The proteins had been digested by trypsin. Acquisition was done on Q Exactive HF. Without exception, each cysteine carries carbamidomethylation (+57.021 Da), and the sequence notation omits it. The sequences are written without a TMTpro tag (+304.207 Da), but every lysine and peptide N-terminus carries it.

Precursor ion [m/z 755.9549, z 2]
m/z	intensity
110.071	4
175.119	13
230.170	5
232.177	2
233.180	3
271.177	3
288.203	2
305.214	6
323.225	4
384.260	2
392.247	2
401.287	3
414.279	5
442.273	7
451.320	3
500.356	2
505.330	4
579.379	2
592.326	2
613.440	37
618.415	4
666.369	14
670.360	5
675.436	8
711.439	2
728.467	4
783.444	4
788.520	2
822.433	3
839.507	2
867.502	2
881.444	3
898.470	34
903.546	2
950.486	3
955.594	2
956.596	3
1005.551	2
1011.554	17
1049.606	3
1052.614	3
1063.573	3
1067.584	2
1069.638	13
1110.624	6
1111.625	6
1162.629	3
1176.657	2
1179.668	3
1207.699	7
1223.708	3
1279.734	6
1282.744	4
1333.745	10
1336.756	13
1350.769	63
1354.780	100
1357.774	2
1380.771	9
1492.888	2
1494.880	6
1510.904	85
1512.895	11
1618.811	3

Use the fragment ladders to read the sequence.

Precursor record: m/z 755.9549 | charge 2+ | neutral mass 1509.895 Da.

y series, C-terminal end first, starting from the mass of water plus a proton (19.018):
y1 175.119: +156.101 = R
y2 288.203: +113.084 = L/I
y3 401.287: +113.084 = L/I
y4 500.356: +99.069 = V
y5 613.440: +113.084 = L/I
y6 728.467: +115.027 = D
y8 955.594: +227.127 = maybe A + R, or L/I + N, or Q + V; order not shown
y9 1069.638: +114.044 = N
Remainder from the last y ion to MH+: 441.26 = H with the terminal +304.21

Take a proton (1.007) as the start and read the b series from the N-terminus:
b1 442.273: +441.266 = H with the terminal +304.21
b3 670.360: +228.087 = maybe M + P, or N + N; order not shown
b4 783.444: +113.084 = L/I
b5 898.470: +115.026 = D
b6 1011.554: +113.084 = L/I
b7 1110.624: +99.070 = V
b8 1223.708: +113.084 = L/I
The last b ion falls 269.18 short of MH+ minus water, which corresponds to maybe L/I + R; order not shown

From b 670.360, y 955.594 and the neutral mass: 114.04 = N

Peptide match HNNLDLVIIR; calc. mass 1509.895 Da. The masses do not tell L from I, so that choice is not read from the ladders.

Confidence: 99%
Marked peaks: Imm-H at 110.071, y_1 at 175.119, y_2-NH3 at 271.177, y_2 at 288.203, whole tag at 305.214, y_3-NH3 at 384.260, y_3 at 401.287, a_1 at 414.279, b_1 at 442.273, y_4 at 500.356, y_5 at 613.440, b_3 at 670.360, y_6-NH3 at 711.439, y_6 at 728.467, b_4 at 783.444, b_5-NH3 at 881.444, b_5 at 898.470, y_8 at 955.594, b_6 at 1011.554, y_9-NH3 at 1052.614, y_9 at 1069.638, b_7 at 1110.624, b_7 isotope at 1111.625, b_8 at 1223.708, prec at 1510.904